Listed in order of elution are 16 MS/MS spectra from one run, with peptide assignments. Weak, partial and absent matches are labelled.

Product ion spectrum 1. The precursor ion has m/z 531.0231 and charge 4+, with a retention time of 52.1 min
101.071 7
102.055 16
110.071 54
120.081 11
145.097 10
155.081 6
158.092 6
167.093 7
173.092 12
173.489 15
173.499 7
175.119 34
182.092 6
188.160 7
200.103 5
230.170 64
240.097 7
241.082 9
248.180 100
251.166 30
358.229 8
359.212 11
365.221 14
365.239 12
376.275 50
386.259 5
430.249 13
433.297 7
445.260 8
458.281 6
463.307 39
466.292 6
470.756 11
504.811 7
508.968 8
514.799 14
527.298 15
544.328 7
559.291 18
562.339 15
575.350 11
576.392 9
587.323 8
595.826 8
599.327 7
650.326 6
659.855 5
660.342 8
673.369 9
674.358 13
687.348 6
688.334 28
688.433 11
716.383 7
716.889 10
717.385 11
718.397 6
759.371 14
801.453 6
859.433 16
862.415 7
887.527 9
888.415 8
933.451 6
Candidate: [+229.1629]-Q[+0.9840]AEEAEEQANTNLSK[+229.1629]
P(correct): 0.98
Intensity explained: 31%; Cleavages seen: 9 of 14
Peak identities: y1 = 376.275, y2 = 463.307, y3 = 576.392, b1 = 359.212, b2 = 430.249, b3 = 559.291, b4 = 688.334, b5 = 759.371, b6 = 888.415, a4 = 660.342, Imm-Q = 101.071, Imm-E = 102.055, whole tag = 230.170

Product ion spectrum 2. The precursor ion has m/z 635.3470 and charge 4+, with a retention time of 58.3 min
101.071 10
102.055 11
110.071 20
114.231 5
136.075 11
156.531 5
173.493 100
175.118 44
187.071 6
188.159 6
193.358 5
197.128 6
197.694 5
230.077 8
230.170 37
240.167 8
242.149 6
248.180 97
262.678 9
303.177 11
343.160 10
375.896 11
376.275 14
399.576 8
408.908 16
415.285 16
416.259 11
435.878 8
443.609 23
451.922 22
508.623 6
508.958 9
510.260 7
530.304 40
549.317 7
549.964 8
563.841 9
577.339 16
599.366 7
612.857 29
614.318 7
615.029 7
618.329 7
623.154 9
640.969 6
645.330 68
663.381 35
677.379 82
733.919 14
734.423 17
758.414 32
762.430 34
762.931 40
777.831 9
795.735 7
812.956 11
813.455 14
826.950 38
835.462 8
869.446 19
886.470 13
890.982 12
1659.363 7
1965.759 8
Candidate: [+229.1629]-K[+229.1629]H[+57.0215]ADSVAELGEQIDNLQR
P(correct): 0.70
Peak identities: y1 = 175.118, y2 = 303.177, y3 = 416.259, y4 = 530.304, y5 = 645.330, y6 = 758.414, y7 = 886.470, b6^2 = 577.339, b7^2 = 612.857, b7^3 = 408.908, b8^2 = 677.379, b8^3 = 451.922, b9^2 = 733.919, b10^2 = 762.430, b10^3 = 508.623, b11^2 = 826.950, b12^2 = 890.982, y7-NH3 = 869.446, int. AD = 187.071, int. DN = 230.077, int. QI = 242.149, int. IDN = 343.160, Imm-Q = 101.071, Imm-E = 102.055, Imm-H = 110.071, whole tag = 230.170, b10^3 13C = 508.958, b9^2 13C = 734.423, b10^2 13C = 762.931

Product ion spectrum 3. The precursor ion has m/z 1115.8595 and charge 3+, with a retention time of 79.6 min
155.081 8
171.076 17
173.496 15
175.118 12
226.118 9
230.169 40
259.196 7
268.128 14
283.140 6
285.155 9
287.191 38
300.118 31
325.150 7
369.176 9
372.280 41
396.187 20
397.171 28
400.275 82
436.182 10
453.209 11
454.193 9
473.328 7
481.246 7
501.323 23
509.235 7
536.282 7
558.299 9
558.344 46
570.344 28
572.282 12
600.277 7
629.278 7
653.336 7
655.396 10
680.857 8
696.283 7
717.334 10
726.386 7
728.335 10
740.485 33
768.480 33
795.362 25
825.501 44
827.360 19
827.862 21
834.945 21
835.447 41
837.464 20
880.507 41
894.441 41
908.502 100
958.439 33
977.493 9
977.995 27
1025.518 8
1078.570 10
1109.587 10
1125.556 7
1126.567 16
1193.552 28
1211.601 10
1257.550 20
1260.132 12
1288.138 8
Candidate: [+229.1629]-GLP[+15.9949]GPP[+15.9949]GAP[+15.9949]GPQGFQGPP[+15.9949]GEP[+15.9949]GEP[+15.9949]GASGPM[+15.9949]GPR
P(correct): 0.35
Peak identities: y1 = 175.118, y7 = 717.334, y10 = 958.439, y13 = 1257.550, y13^2 = 629.278, y17^2 = 827.360, b1 = 287.191, b2 = 400.275, b4 = 570.344, b7 = 837.464, b8 = 908.502, b10 = 1078.570, y7-CH4SO = 653.336, y10-CH4SO = 894.441, y13-CH4SO = 1193.552, y17-CH4SO^2 = 795.362, a1 = 259.196, a2 = 372.280, a8 = 880.507, int. P[+15.9949]GP = 268.128, int. GPQ = 283.140, int. P[+15.9949]GE = 300.118, int. GPP[+15.9949]G = 325.150, int. P[+15.9949]GPQ = 396.187, int. PP[+15.9949]GE = 397.171, int. P[+15.9949]GPQG = 453.209, int. P[+15.9949]GPP[+15.9949]GA = 509.235, int. P[+15.9949]GPQGF = 600.277, whole tag = 230.169, y17^2 13C = 827.862

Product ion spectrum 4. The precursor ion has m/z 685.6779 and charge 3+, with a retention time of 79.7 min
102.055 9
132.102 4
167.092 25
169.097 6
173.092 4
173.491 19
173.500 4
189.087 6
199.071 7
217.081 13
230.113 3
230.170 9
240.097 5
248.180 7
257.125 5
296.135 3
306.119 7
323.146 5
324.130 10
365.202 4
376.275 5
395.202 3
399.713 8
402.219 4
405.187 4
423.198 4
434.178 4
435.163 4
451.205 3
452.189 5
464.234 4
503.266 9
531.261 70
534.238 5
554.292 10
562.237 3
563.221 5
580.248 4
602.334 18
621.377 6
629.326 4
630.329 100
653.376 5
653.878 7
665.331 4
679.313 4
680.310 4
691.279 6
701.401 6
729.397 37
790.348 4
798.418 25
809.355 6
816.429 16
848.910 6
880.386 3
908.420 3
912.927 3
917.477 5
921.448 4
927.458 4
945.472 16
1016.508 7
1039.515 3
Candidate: [+229.1629]-DGEVVSEATQQQH[+57.0215]EVL
P(correct): 0.70
Peak identities: y1 = 132.102, y4 = 554.292, y8 = 1039.515, b2 = 402.219, b3 = 531.261, b4 = 630.329, b5 = 729.397, b6 = 816.429, b7 = 945.472, b8 = 1016.508, b14^2 = 912.927, y5-NH3 = 665.331, y7-NH3 = 921.448, b6-H2O = 798.418, b7-H2O = 927.458, a3 = 503.266, a4 = 602.334, a5 = 701.401, a7 = 917.477, int. AT = 173.092, int. SE-CO = 189.087, int. SE-H2O = 199.071, int. SE = 217.081, int. TQ = 230.113, int. QQ = 257.125, int. H[+57.0215]E-CO = 296.135, int. H[+57.0215]E-H2O = 306.119, int. QH[+57.0215] = 323.146, int. H[+57.0215]E = 324.130, int. H[+57.0215]EV-H2O = 405.187, int. H[+57.0215]EV = 423.198, int. QH[+57.0215]E-H2O = 434.178, int. QQH[+57.0215] = 451.205, int. QH[+57.0215]E = 452.189, int. QQH[+57.0215]E = 580.248, Imm-E = 102.055, whole tag = 230.170

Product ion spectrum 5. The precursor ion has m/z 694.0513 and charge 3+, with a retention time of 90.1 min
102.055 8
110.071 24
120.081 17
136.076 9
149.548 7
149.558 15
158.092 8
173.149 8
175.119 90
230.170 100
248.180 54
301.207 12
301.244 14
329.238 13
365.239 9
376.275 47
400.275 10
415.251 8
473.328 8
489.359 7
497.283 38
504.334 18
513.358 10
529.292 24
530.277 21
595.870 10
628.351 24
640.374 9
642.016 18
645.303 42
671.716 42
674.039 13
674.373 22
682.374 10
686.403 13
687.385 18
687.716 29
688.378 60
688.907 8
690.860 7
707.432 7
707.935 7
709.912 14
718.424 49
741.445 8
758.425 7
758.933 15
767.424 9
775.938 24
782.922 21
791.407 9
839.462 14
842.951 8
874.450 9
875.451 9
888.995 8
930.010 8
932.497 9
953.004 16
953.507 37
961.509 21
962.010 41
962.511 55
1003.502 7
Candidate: [+229.1629]-ANDDLK[+229.1629]ENIAIVER + a sodium ion in place of a proton (+21.982 Da) (site open)
P(correct): 0.90
Peak identities: y1 = 175.119, y10^2 = 718.424, y11^2 = 775.938, b1 = 301.207, b2 = 415.251, b3 = 530.277, b4 = 645.303, b8^2 = 690.860, b10^2 = 782.922, b11^2 = 839.462, b12^2 = 888.995, y1-NH3 = 158.092, y10-NH3^2 = 709.912, y11-NH3^2 = 767.424, precursor-NH3^3 = 688.378, Imm-E = 102.055, whole tag = 230.170

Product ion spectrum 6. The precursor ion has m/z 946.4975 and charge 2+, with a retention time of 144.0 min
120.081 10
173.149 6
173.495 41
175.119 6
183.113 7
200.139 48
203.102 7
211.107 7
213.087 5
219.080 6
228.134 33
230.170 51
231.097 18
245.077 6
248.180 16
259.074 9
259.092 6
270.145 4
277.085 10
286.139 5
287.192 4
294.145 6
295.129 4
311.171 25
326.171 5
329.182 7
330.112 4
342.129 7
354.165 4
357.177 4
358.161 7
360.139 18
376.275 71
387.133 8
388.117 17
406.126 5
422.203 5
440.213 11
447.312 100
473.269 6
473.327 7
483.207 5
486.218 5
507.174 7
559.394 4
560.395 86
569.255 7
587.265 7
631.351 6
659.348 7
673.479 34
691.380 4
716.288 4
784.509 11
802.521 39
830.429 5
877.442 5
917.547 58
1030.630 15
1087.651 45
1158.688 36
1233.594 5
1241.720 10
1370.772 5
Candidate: NLTEEM[+15.9949]AGLDEIIAK[+229.1629]
P(correct): 0.99
Intensity explained: 82%; Cleavages seen: 12 of 14
Peak identities: y1 = 376.275, y2 = 447.312, y3 = 560.395, y4 = 673.479, y5 = 802.521, y6 = 917.547, y7 = 1030.630, y8 = 1087.651, y9 = 1158.688, b2 = 228.134, b3 = 329.182, b5 = 587.265, y5-H2O = 784.509, y10-CH4SO = 1241.720, y11-CH4SO = 1370.772, b2-NH3 = 211.107, b3-H2O = 311.171, b4-H2O = 440.213, b5-H2O = 569.255, b6-H2O = 716.288, a2 = 200.139, int. TE-CO = 203.102, int. TE-H2O = 213.087, int. M[+15.9949]A = 219.080, int. TE = 231.097, int. DE = 245.077, int. EM[+15.9949]-H2O = 259.074, int. EE = 259.092, int. EM[+15.9949] = 277.085, int. GLD = 286.139, int. TEE-H2O = 342.129, int. AGLD = 357.177, int. LDE = 358.161, int. TEE = 360.139, int. EEM[+15.9949]-H2O = 388.117, int. EEM[+15.9949] = 406.126, int. TEEM[+15.9949] = 507.174, whole tag = 230.170

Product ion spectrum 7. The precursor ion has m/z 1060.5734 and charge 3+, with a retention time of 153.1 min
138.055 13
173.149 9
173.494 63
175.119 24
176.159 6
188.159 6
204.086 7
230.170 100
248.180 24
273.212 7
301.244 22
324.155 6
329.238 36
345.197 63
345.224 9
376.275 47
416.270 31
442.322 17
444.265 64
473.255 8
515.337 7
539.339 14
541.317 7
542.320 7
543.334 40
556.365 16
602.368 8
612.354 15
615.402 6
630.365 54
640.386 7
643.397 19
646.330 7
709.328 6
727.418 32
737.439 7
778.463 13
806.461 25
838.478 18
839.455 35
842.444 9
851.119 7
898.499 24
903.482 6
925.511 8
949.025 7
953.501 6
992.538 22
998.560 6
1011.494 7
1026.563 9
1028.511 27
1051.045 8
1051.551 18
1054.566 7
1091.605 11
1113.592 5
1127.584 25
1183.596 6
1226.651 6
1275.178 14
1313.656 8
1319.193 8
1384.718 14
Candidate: [+229.1629]-DVVSPPETEVTPVK[+229.1629]DMASPPGIEVAR with an M+1 precursor
P(correct): 0.99
Intensity explained: 52%; Cleavages seen: 14 of 25
Peak identities: y1 = 175.119, y3 = 345.224, y8 = 838.478, y9 = 925.511, y11 = 1127.584, y15^2 = 898.499, y16^2 = 949.025, y17^2 = 998.560, y21^2 = 1226.651, y22^2 = 1275.178, b1 = 345.197, b2 = 444.265, b3 = 543.334, b4 = 630.365, b5 = 727.418, b8 = 1054.566, b9 = 1183.596, b15^2 = 1026.563, b4-H2O = 612.354, b6-H2O = 806.461, a2 = 416.270, a3 = 515.337, a4 = 602.368, int. PPE = 324.155, whole tag = 230.170

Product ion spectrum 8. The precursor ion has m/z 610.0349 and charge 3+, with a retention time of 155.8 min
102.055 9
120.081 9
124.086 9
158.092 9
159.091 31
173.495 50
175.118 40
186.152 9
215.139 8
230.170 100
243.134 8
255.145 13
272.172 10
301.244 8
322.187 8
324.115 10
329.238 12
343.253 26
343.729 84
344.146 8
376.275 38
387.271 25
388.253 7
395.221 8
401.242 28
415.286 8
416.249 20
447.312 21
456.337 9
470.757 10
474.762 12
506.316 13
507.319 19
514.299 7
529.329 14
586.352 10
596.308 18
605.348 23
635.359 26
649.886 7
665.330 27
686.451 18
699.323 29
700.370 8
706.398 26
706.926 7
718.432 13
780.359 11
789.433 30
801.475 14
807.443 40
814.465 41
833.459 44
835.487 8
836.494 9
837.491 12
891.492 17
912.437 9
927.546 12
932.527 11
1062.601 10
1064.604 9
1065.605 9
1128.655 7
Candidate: [+229.1629]-WIGLDLVN[+0.9840]GK[+229.1629]PR with an M+1 precursor
P(correct): 0.90
Intensity explained: 40%; Cleavages seen: 10 of 11
Peak identities: y1 = 175.118, y2 = 272.172, y4 = 686.451, y4^2 = 343.729, y5 = 801.475, y5^2 = 401.242, y7^2 = 507.319, y8 = 1128.655, y10^2 = 649.886, b1 = 416.249, b2 = 529.329, b3 = 586.352, b5 = 814.465, b6 = 927.546, y1-NH3 = 158.092, y2-NH3 = 255.145, a1 = 388.253, Imm-W = 159.091, whole tag = 230.170

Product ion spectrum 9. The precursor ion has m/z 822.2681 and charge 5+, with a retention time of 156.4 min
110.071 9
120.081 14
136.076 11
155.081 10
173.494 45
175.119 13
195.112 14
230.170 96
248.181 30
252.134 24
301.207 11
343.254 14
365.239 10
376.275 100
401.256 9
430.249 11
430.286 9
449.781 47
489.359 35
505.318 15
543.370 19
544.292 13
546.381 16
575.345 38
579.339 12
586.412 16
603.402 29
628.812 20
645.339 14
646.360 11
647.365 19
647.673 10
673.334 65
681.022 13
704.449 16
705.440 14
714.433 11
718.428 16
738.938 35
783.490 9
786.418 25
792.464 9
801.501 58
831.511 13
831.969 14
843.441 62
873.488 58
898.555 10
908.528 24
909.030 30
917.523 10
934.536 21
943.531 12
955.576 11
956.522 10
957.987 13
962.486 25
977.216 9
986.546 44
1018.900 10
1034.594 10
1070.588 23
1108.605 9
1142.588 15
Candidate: [+229.1629]-AENEIGIGEPSLPSRPVVAK[+229.1629]DPIEPPGPPTNLK[+229.1629] with an M+1 precursor
P(correct): 0.99
Intensity explained: 59%; Cleavages seen: 19 of 32
Peak identities: y1 = 376.275, y2 = 489.359, y3 = 603.402, y4 = 704.449, y5 = 801.501, y5^2 = 401.256, y6 = 898.555, y6^2 = 449.781, y7 = 955.576, y9^2 = 575.345, b1 = 301.207, b2 = 430.249, b3 = 544.292, b4 = 673.334, b5 = 786.418, b6 = 843.441, b7 = 956.522, b9 = 1142.588, b21^3 = 873.488, b23^3 = 943.531, b24^3 = 986.546, b25^3 = 1018.900, y5-H2O = 783.490, a4 = 645.339, int. PG = 155.081, int. PP = 195.112, int. PPG = 252.134, whole tag = 230.170

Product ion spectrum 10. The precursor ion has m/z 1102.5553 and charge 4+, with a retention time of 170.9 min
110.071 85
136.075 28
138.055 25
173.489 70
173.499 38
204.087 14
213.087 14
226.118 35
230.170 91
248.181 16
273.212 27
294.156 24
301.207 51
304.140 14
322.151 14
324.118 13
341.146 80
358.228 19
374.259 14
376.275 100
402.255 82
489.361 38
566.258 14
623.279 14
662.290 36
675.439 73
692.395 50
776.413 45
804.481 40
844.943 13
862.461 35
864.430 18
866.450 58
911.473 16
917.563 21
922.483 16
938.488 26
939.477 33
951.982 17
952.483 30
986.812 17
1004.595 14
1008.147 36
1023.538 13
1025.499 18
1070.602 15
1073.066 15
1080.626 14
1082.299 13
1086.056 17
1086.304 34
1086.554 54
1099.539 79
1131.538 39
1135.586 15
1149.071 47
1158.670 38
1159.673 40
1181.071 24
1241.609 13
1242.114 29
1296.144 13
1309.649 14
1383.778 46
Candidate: [+229.1629]-ATPYNYPVPLRDDGNM[+15.9949]PDVPSHPQDPQGPSLEWLK[+229.1629] with an M+2 precursor
P(correct): 0.95
Intensity explained: 72%; Cleavages seen: 18 of 34
Peak identities: y1 = 376.275, y2 = 489.361, y3 = 675.439, y4 = 804.481, y5 = 917.563, y6 = 1004.595, y8 = 1158.670, y10 = 1383.778, y10^2 = 692.395, y13^2 = 862.461, b1 = 301.207, b2 = 402.255, b5 = 776.413, b6 = 939.477, b13^2 = 866.450, b15^2 = 951.982, b16^2 = 1025.499, b18^2 = 1131.538, b19^2 = 1181.071, b25^3 = 1008.147, y14-NH3^2 = 922.483, a1 = 273.212, a2 = 374.259, precursor-CH4SO^4 = 1086.056, int. PD = 213.087, int. PQ = 226.118, int. PSH-H2O = 304.140, int. PSH = 322.151, int. PQD = 341.146, int. PQDPQ = 566.258, int. PQDPQG = 623.279, int. PSHPQD = 662.290, Imm-H = 110.071, Imm-Y = 136.075, whole tag = 230.170, b15^2 13C = 952.483, precursor-CH4SO^4 13C = 1086.304, precursor-CH4SO^4 13C2 = 1086.554, y8 13C = 1159.673

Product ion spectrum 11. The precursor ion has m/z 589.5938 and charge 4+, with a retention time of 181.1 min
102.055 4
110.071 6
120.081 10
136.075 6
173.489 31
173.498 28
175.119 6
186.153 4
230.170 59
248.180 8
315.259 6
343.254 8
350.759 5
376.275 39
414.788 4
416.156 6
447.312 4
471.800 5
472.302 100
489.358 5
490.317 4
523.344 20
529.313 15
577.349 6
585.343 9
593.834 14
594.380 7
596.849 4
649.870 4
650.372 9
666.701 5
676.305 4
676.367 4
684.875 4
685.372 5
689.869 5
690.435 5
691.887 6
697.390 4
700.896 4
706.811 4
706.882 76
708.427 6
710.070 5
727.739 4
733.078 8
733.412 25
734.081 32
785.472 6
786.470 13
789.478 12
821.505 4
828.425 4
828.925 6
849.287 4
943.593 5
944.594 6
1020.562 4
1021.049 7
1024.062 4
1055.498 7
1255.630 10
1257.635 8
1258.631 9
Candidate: not identified

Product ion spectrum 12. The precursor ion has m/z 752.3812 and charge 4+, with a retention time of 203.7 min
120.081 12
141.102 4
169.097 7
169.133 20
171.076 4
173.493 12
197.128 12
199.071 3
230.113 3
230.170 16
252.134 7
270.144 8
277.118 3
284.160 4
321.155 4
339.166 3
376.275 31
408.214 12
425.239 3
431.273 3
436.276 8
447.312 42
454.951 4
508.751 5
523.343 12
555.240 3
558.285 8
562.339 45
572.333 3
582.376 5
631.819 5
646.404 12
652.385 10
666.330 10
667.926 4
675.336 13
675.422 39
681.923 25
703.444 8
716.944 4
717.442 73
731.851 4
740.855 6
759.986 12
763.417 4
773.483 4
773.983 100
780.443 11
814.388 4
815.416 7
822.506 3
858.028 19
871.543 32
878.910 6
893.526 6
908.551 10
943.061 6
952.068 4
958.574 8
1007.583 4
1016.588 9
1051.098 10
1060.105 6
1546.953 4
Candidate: [+229.1629]-RADGAN[+0.9840]SNVFSMFEQTQIQEFK[+229.1629]
P(correct): 0.95
Intensity explained: 23%; Cleavages seen: 14 of 21
Peak identities: y1 = 376.275, y2 = 523.343, y3 = 652.385, y4 = 780.443, y5 = 893.526, b3 = 572.333, b6 = 815.416, b6^2 = 408.214, b8^2 = 508.751, b9^2 = 558.285, b10^2 = 631.819, b11^2 = 675.336, b12^2 = 740.855, b13^2 = 814.388, b14^2 = 878.910, y4-NH3 = 763.417, b11-H2O^2 = 666.330, b12-H2O^2 = 731.851, Imm-F = 120.081, whole tag = 230.170

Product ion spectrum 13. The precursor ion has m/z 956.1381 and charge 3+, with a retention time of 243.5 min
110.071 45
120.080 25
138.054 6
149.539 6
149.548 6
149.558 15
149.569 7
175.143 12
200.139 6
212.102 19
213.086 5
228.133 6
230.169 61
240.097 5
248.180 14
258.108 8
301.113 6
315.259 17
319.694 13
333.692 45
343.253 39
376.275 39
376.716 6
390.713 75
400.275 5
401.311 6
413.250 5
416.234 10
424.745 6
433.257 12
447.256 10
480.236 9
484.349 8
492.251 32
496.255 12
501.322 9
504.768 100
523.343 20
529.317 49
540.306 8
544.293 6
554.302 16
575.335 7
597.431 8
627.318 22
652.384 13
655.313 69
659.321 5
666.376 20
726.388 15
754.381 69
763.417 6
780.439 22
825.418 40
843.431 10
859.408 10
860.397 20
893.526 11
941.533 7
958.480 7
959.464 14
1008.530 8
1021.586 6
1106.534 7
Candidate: [+229.1629]-ADGAN[+0.9840]SNVFSM[+15.9949]FEQTQIQEFK[+229.1629]
P(correct): 0.95
Next best: [+229.1629]-ADGANSN[+0.9840]VFSM[+15.9949]FEQTQIQEFK[+229.1629] [0.05]
The site of the modification is ambiguous.
Intensity explained: 22%; Cleavages seen: 12 of 20
Peak identities under the best match: y1 = 376.275, y2 = 523.343, y3 = 652.384, y4 = 780.439, y5 = 893.526, y6 = 1021.586, b2 = 416.234, b4 = 544.293, b5 = 659.321, b7 = 860.397, b8 = 959.464, b9 = 1106.534, y4-NH3 = 763.417, Imm-F = 120.080, whole tag = 230.169

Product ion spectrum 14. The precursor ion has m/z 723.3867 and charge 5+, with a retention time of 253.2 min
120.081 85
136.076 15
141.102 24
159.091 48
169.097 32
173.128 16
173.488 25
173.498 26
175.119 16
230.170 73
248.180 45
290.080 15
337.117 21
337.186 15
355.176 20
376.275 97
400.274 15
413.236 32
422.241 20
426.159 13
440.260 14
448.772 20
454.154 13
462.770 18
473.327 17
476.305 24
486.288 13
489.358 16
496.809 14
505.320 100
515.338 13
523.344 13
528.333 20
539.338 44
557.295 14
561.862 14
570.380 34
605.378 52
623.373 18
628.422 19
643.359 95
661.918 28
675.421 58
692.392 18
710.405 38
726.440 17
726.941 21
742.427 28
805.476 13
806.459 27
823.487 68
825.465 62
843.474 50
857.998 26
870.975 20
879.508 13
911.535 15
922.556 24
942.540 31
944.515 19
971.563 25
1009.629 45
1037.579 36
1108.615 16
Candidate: [+229.1629]-GLQDVTVMEPAPAWFEC[+57.0215]ELSIPSVRPPK[+229.1629] with an M+1 precursor
P(correct): 0.99
Intensity explained: 58%; Cleavages seen: 17 of 27
Peak identities: y1 = 376.275, y2 = 473.327, y3 = 570.380, y7 = 1009.629, y7^2 = 505.320, y8^2 = 561.862, y9^2 = 605.378, y10^2 = 661.918, y11^2 = 726.440, y12^2 = 806.459, y13^2 = 870.975, y14^2 = 944.515, b2 = 400.274, b3 = 528.333, b4 = 643.359, b5 = 742.427, b6 = 843.474, b7 = 942.540, y7-NH3^2 = 496.809, b6-H2O = 825.465, int. PA-CO = 141.102, int. PA = 169.097, int. EC[+57.0215] = 290.080, int. PAPA = 337.186, int. PAW = 355.176, int. PSVR = 440.260, Imm-F = 120.081, Imm-W = 159.091, whole tag = 230.170, y11^2 13C = 726.941

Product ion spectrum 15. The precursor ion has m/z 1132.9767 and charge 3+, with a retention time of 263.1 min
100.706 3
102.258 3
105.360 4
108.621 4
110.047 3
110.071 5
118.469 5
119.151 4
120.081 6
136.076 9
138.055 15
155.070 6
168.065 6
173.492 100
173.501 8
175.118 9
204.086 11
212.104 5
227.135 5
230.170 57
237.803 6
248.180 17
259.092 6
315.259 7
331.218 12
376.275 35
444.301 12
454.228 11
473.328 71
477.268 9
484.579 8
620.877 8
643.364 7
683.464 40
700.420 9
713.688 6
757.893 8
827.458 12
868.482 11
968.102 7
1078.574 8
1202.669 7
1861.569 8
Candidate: [+229.1629]-TIPYSDK[+229.1629]LFEM[+15.9949]VLGSPPYTVPLPK[+229.1629] with an M+1 precursor
P(correct): 0.80
Next best: [+229.1629]-TIP[+15.9949]YSDK[+229.1629]LFEMVLGSPPYTVPLPK[+229.1629] with an M+1 precursor [0.10]
The site of the modification is ambiguous.
Peak identities under the best match: y1 = 376.275, y2 = 473.328, y4 = 683.464, y9^2 = 620.877, b1 = 331.218, b2 = 444.301, Imm-F = 120.081, Imm-Y = 136.076, whole tag = 230.170

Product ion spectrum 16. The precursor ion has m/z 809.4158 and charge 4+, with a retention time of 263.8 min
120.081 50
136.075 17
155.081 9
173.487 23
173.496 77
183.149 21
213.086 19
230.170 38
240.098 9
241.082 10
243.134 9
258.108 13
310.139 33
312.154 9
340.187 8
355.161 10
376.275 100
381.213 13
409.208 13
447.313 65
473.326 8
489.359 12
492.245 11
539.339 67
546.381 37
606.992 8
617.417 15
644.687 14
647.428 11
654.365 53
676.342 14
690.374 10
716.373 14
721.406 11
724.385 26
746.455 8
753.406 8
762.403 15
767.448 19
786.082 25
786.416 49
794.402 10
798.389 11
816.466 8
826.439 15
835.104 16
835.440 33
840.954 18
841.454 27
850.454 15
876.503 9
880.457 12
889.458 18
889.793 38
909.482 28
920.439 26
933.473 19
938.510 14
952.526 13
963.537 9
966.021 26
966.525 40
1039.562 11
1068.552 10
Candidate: FSK[+229.1629]EEIEQMFAAFPPDVTGNLDYK[+229.1629]
P(correct): 0.90
Intensity explained: 36%; Cleavages seen: 11 of 23
Peak identities: y1 = 376.275, y2 = 539.339, y3 = 654.365, y4 = 767.448, y6 = 938.510, y7 = 1039.562, y11^2 = 724.385, b4 = 721.406, b5 = 850.454, b6 = 963.537, b9^2 = 676.342, int. PPD = 310.139, int. PDV = 312.154, int. PPDV = 409.208, Imm-F = 120.081, Imm-Y = 136.075, whole tag = 230.170

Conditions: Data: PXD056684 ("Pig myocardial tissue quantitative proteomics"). The sample material stems from Sus scrofa domesticus. Experimental condition: strain: Large White; material: myocardial tissue. The digesting enzyme was trypsin. MS instrument: Orbitrap Fusion | fragmentation: HCD.